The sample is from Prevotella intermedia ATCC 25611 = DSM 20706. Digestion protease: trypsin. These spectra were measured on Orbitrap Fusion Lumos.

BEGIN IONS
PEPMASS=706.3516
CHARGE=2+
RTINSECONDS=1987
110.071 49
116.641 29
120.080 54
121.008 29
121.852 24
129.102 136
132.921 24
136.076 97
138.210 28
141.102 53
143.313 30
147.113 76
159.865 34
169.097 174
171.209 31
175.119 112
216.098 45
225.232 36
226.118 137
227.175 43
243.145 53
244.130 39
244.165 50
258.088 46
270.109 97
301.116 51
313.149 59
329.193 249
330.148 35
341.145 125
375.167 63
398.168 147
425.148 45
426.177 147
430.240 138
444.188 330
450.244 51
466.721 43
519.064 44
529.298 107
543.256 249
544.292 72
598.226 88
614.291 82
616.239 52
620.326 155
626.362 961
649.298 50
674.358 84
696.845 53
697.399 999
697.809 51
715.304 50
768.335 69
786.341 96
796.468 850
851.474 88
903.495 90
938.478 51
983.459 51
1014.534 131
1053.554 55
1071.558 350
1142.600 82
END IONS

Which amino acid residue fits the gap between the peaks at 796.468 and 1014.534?
The distance between the peaks is 218.066, which fits the residue mass of tryptophan (W) with dioxidation, 218.069.

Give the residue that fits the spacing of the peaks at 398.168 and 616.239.
Peak-to-peak difference 218.071; matches tryptophan (W) with dioxidation, residue mass 218.069.

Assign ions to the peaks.
- 175.119: y(1) +R
- 329.193: y(3) +PG
- 430.240: y(4) +T
- 626.362: y(6) +PV
- 697.399: y(7) +A
- 796.468: y(8) +V
- 1014.534: y(9) +W[+31.9898]
- 1071.558: y(10) +G
- 1142.600: y(11) +A
- 620.326: y(12)++ +P
- 270.109: b(3) +GDP
- 341.145: b(4) +A
- 398.168: b(5) +G
- 616.239: b(6) +W[+31.9898]
- 715.304: b(7) +V
- 786.341: b(8) +A
- 1053.554: y(10)-H2O
- 598.226: b(6)-H2O
- 768.335: b(8)-H2O
- 313.149: a(4)
- 141.102: internal PA-CO
- 169.097: internal PA
- 226.118: internal PAG
- 375.167: internal GW[+31.9898]V
- 444.188: internal PAGW[+31.9898]
- 543.256: internal PAGW[+31.9898]V
- 614.291: internal PAGW[+31.9898]VA

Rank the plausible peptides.
GDPAGW[+31.9898]VAPVTPGR
Estimated probability: 90%
Alternative assignments: n/a

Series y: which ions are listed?
y1, y3, y4, y6, y7, y8, y9, y10, y11 and y12.

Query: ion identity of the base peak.
The peak at m/z 697.399 belongs to y(7), i.e. the last 7 residues (APVTPGR), charge 1+.